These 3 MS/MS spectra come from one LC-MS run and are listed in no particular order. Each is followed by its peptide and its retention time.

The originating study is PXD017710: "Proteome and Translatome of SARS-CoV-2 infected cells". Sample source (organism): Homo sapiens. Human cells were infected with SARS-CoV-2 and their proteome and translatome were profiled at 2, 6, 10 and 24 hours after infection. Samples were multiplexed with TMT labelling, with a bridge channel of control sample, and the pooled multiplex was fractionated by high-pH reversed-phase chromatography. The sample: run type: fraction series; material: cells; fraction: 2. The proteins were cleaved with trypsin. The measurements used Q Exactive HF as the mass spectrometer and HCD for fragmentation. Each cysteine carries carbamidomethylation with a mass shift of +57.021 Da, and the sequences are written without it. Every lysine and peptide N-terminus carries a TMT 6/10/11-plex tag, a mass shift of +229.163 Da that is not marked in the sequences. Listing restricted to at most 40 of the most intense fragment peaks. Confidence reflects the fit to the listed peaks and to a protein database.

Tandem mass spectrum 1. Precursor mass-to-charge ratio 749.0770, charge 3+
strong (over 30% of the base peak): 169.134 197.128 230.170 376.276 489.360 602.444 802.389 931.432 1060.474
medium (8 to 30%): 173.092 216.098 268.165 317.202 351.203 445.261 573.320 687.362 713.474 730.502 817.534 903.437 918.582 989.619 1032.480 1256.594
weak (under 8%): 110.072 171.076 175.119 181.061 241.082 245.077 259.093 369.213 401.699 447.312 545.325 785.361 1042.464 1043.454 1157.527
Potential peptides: {"SQQNDEEPVATSQLLK": 0.99}
Peak labels: 1060.474 b_7; 489.360 y_2; 376.276 y_1; 802.389 b_5; 169.134 int. PV-CO; 602.444 y_3; 931.432 b_6; 230.170 cleaved tag; 197.128 int. PV; 1032.480 a_7; 573.320 b_3; 445.261 b_2; 817.534 y_5; 268.165 int. PVA; 687.362 b_4; 216.098 int. SQ; 730.502 y_4; 918.582 y_6; 903.437 a_6; 317.202 b_1; 989.619 y_7; 713.474 y_4-NH3; 173.092 int. AT; 1256.594 b_9; 545.325 a_3; 1157.527 b_8; 1043.454 b_7-NH3; 245.077 int. DE; 241.082 int. EE-H2O; 369.213 int. PVAT; 1042.464 b_7-H2O; 785.361 b_5-NH3; 259.093 int. EE
Elution time: 69.2 minutes

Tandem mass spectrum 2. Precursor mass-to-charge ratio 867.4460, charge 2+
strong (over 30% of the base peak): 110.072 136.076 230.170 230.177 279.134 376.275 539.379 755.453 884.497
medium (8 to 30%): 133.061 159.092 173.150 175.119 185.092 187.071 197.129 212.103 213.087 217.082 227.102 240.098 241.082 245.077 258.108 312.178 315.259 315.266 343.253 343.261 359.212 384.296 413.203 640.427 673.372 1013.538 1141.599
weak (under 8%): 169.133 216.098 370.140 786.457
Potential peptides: {"IPVTDEEQTNVPY": 0.99}
Peak labels: 279.134 y_2; 230.170 cleaved tag; 755.453 b_5; 136.076 Y immonium; 884.497 b_6; 539.379 b_3; 1013.538 b_7; 343.253 b_1; 640.427 b_4; 245.077 int. DE; 413.203 int. PVTD; 315.259 a_1; 217.082 int. TD; 1141.599 b_8; 240.098 int. EQ-H2O; 258.108 int. EQ; 197.129 int. PV; 169.133 int. PV-CO; 216.098 int. TN
Elution time: 89.0 minutes

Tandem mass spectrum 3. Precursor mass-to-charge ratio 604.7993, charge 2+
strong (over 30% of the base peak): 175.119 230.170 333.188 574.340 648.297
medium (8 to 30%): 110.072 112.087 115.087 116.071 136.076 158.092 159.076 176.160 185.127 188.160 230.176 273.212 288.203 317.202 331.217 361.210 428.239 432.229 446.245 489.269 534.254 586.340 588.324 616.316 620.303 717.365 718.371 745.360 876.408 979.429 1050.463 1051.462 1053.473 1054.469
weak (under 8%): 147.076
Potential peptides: {"SGCNLDSAR": 0.98}
Peak labels: 230.170 cleaved tag; 175.119 y_1; 333.188 y_3; 648.297 b_4; 876.408 b_6; 158.092 y_1-NH3; 534.254 b_3; 112.087 R-NH3 immonium; 620.303 a_4; 317.202 b_1
Elution time: 12.1 minutes